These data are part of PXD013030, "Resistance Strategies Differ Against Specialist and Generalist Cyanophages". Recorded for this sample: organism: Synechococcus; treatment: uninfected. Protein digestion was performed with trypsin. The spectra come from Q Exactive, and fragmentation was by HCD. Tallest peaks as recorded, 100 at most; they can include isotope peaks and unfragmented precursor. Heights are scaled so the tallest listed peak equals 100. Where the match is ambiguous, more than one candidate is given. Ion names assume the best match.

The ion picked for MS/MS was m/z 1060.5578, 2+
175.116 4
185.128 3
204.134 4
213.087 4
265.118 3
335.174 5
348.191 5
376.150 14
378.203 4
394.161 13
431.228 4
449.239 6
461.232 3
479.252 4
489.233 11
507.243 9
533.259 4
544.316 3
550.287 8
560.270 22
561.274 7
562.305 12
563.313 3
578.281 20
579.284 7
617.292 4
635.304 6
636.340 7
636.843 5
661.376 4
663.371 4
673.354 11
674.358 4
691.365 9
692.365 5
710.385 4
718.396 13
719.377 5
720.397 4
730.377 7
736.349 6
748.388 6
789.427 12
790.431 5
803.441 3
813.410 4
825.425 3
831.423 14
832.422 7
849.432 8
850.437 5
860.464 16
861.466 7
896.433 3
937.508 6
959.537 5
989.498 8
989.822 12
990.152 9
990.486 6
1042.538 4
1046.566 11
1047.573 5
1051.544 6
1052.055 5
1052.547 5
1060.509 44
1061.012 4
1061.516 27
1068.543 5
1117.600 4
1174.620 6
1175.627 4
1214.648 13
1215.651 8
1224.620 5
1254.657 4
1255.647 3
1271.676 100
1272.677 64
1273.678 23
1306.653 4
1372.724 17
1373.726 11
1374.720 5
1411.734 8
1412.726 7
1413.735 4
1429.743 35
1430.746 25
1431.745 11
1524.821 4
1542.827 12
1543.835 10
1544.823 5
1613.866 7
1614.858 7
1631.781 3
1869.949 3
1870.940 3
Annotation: 204.134 y1 +K[Carbamidomethyl] | 335.174 y2 +M | 562.305 y4 +NL | 718.396 y6 +GV | 789.427 y7 +A | 860.464 y8 +A | 959.537 y9 +V | 1046.566 y10 +S | 1117.600 y11 +A | 1174.620 y12 +G | 1271.676 y13 +P | 636.340 y13++ | 1372.724 y14 +T | 1429.743 y15 +G | 1542.827 y16 +L | 1613.866 y17 +A | 394.161 b3 +ETY | 507.243 b4 +L | 578.281 b5 +A | 691.365 b6 +L | 748.388 b7 +G | 849.432 b8 +T | 431.228 y3-NH3 | 1254.657 y13-NH3 | 1411.734 y15-H2O | 1524.821 y16-H2O | 213.087 b2-H2O | 376.150 b3-H2O | 489.233 b4-H2O | 560.270 b5-H2O | 673.354 b6-H2O | 730.377 b7-H2O | 831.423 b8-H2O | 479.252 a4 | 550.287 a5 | 663.371 a6 | 1051.544 precursor-H2O++ | 185.128 int. LA | 265.118 int. TY | 348.191 int. YLA | 378.203 int. TYL | 449.239 int. TYLA | 561.274 b5-H2O isotope | 563.313 y4 isotope | 579.284 b5 isotope | 636.843 y13++ isotope | 674.358 b6-H2O isotope | 692.365 b6 isotope | 790.431 y7 isotope | 832.422 b8-H2O isotope | 850.437 b8 isotope | 861.466 y8 isotope | 1047.573 y10 isotope | 1052.055 precursor-H2O++ isotope | 1175.627 y12 isotope | 1272.677 y13 isotope | 1273.678 y13 2nd isotope | 1373.726 y14 isotope | 1374.720 y14 2nd isotope | 1412.726 y15-H2O isotope | 1413.735 y15-H2O 2nd isotope | 1430.746 y15 isotope | 1431.745 y15 2nd isotope | 1543.835 y16 isotope | 1614.858 y17 isotope
Candidate: ETYLALGTPGASVAAGVNLMK[Carbamidomethyl]
P(correct): 35%
Runners-up: ETYLALGTPGASVAAGVNLM[Carbamidomethyl]K - 35%
The site of the modification is ambiguous.
Measured neutral mass: 2119.101 Da